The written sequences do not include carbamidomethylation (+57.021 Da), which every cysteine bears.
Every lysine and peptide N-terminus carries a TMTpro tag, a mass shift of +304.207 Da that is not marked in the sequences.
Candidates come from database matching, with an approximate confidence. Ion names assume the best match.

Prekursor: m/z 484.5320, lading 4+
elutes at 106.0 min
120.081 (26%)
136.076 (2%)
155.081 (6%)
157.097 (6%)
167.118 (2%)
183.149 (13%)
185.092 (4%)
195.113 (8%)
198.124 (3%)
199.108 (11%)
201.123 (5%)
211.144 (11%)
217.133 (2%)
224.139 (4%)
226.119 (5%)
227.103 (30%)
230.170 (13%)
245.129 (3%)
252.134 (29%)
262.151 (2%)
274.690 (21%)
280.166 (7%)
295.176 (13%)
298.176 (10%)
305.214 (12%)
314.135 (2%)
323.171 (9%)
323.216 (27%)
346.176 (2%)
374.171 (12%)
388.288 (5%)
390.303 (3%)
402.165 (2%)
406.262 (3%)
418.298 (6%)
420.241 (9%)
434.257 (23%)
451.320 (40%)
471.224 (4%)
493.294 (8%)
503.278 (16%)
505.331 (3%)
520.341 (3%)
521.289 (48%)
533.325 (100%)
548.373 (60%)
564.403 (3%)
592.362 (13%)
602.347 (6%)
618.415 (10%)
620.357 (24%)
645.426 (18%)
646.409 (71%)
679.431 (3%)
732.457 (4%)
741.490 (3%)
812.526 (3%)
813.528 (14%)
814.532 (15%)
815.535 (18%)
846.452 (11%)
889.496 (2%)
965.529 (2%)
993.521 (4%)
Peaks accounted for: y1 = 451.320, y2 = 548.373, y2++ = 274.690, y3 = 645.426, y3++ = 323.216, y4 = 732.457, b1 = 434.257, b2 = 521.289, b3 = 620.357, b5 = 846.452, b6 = 993.521, b2-H2O = 503.278, b3-H2O = 602.347, a1 = 406.262, a2 = 493.294, a3 = 592.362, a6 = 965.529, internal SP-CO = 157.097, internal PP-CO = 167.118, internal PL-CO = 183.149, internal SP = 185.092, internal PP = 195.113, internal PE-CO = 199.108, internal LS = 201.123, internal PL = 211.144, internal FP-CO = 217.133, internal PE = 227.103, internal FP = 245.129, internal PLS-H2O = 280.166, internal PLS = 298.176, internal PEF = 374.171, internal PEFP = 471.224, imm(F) = 120.081, cleaved tag = 305.214
Candidate: ESVPEFPLSPPK [0.99]
Calculated mass: 1934.1010 Da
Intensity explained: 58%
Bond coverage: 9 of 11
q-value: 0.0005
Neutral mass: 1934.099 Da

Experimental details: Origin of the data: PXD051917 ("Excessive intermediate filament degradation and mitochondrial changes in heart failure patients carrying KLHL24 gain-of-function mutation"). Source species: Homo sapiens. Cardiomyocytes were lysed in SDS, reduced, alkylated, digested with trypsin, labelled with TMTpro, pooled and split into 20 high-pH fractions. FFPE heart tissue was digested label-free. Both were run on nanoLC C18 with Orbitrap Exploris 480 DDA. Proteolytic enzyme: trypsin. Data were collected with HCD fragmentation on Orbitrap Exploris 480.